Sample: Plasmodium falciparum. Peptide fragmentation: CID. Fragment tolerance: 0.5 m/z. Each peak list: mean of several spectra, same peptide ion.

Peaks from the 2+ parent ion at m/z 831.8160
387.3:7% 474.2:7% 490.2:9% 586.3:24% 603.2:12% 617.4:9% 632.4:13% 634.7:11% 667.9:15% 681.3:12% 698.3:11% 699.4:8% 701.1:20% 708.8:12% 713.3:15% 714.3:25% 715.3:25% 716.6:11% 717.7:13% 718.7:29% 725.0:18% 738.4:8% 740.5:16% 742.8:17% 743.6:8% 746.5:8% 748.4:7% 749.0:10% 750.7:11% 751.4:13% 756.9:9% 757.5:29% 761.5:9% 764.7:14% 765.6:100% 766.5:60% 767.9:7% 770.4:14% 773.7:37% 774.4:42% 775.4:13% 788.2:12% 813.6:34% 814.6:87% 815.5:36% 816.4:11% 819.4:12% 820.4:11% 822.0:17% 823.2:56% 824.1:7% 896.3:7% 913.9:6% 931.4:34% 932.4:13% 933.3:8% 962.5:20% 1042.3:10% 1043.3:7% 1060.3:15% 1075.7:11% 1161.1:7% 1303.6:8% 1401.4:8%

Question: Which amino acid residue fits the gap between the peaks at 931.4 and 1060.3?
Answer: Here the gap is 128.9, a match for glutamate (E) with its residue mass of 129.0.

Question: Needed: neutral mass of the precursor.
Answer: Using (m/z − 1.00728) × 2, the mass is 1661.617 Da.

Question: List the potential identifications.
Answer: NM[+15.9949]NNLESNNMS[+79.9663]GNK
ID confidence: good

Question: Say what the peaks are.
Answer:
- 823.2: precursor-H2O++
- 931.4: y8
- 715.3: b6-NH3
- 714.3: b6-H2O
- 586.3: b5-NH3
- 962.5: y9-H3PO4
- 1060.3: y9
- 713.3: y6-NH3
- 932.4: y8 13C
- 632.4: y6-H3PO4
- 603.2: b5
- 819.4: b7
- 1075.7: y10-H3PO4
- 1042.3: y9-H2O
- 490.2: b4
- 1401.4: y12
- 746.5: y7-H3PO4
- 1303.6: y12-H3PO4
- 387.3: y4-H3PO4

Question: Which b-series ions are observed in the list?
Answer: b4, b5 and b7.